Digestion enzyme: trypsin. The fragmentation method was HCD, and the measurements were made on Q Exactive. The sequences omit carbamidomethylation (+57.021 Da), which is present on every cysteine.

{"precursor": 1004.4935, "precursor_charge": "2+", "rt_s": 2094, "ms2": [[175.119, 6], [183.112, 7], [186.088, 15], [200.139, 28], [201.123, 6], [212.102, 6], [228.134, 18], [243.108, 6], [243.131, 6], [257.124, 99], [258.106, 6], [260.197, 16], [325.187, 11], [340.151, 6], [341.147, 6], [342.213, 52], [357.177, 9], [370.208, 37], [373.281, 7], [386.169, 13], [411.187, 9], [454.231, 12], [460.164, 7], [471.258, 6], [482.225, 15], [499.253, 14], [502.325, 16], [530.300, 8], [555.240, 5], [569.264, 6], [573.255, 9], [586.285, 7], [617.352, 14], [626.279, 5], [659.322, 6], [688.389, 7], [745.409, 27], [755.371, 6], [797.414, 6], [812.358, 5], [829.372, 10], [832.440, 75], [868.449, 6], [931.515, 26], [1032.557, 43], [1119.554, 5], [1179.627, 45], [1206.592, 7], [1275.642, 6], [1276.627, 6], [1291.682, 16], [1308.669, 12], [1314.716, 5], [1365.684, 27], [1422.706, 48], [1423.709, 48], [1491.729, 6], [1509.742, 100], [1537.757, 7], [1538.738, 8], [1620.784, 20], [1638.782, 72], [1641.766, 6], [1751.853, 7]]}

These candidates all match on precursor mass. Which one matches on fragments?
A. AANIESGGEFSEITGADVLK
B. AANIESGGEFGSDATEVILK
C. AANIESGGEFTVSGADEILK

Chosen: C (AANIESGGEFTVSGADEILK). Matched ions (b and y): 15 for A, 16 for B and 22 for C.

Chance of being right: 0.99
Marked peaks:
int(TV-H2O)	183.112
int(AN)	186.088
int(NI-CO)	200.139
int(TV)	201.123
int(NI)	228.134
b3	257.124
y2	260.197
a4	342.213
int(NIE)	357.177
b4	370.208
y3	373.281
a5	471.258
b5-NH3	482.225
b5	499.253
y4	502.325
b6-NH3	569.264
b6	586.285
y5	617.352
b7-NH3	626.279
y6	688.389
y7	745.409
y15^2	755.371
b9	829.372
y8	832.440
y9	931.515
y10	1032.557
y11	1179.627
y12	1308.669
y13	1365.684
y14	1422.706
y14 isotope	1423.709
y15-H2O	1491.729
y15	1509.742
y16-H2O	1620.784
y16	1638.782
y17	1751.853